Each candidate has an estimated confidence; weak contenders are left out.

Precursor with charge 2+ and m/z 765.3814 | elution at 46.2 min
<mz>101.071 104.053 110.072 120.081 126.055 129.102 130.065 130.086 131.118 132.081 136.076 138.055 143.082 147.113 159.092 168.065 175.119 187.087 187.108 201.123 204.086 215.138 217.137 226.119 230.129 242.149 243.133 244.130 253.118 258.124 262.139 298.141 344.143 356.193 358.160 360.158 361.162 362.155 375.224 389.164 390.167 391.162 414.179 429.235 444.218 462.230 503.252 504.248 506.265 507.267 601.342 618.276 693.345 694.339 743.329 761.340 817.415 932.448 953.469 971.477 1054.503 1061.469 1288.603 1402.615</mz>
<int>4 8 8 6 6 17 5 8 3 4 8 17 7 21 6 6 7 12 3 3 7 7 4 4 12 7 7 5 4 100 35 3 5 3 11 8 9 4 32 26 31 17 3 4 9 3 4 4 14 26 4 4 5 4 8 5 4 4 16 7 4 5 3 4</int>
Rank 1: LQNLEDTN[+0.9840]AGLNAR, probability 75%; another sequence or form, probability 25%
Precursor neutral mass: 1528.748 Da
Marked peaks: imm Q 101.071 | y1 175.119 | b2 242.149 | b3 356.193 | y6 601.342 | y8 817.415 | y9 932.448 | y10 1061.469 | y12 1288.603

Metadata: The sample is from Drosophila melanogaster. Protein cleavage by trypsin. Note that the data were acquired on Q Exactive with HCD fragmentation.